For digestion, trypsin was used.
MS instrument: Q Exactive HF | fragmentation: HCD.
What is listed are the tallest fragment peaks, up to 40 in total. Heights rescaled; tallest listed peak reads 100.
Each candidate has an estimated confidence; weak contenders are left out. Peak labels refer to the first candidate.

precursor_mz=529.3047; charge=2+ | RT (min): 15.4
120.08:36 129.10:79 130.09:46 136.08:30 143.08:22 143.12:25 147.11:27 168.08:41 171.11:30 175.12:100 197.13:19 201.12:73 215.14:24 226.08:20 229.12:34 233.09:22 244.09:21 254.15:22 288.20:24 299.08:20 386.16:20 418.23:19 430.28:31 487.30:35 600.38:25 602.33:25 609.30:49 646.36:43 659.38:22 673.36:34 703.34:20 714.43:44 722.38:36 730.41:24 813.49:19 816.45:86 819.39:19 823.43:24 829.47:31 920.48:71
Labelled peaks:
b2: 143.08
y1: 175.12
y4: 430.28
y6: 646.36
y8: 816.45
Ranking:
- AAVGLTDGVVR, 99%
Elemental formula: C45H80N14O15 | Bonds covered: 5 of 10 | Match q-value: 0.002 | Measured neutral mass: 1056.595 Da | Order taken from the database: G4-L5, T6-D7, G8-V10